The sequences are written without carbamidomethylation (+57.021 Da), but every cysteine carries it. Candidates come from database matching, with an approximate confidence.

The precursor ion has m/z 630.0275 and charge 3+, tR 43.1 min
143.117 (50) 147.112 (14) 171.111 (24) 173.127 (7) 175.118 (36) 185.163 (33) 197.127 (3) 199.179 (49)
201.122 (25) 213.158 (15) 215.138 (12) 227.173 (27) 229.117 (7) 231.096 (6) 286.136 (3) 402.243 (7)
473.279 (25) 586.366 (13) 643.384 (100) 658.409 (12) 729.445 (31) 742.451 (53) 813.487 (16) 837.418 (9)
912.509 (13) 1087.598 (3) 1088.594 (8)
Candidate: IIEGKGVTNYAVGLAVQR (99%)
Calculated mass: 1887.0578 Da; Intensity explained: 74%; Bonds covered: 9 of 17; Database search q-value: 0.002
Assigned peaks:
m/z 143.117: int. AV-CO
m/z 171.111: int. AV
m/z 173.127: int. VT-CO
m/z 175.118: y1
m/z 199.179: a2
m/z 201.122: int. VT
m/z 227.173: b2
m/z 402.243: y3
m/z 473.279: y4
m/z 586.366: y5
m/z 643.384: y6
m/z 742.451: y7
m/z 813.487: y8
m/z 912.509: b9

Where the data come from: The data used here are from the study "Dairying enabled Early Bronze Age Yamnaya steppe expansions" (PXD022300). Conditions of this sample: organism: Homo sapiens; material: dental calculus (ancient). The protease here was trypsin. The instrument was Q Exactive HF.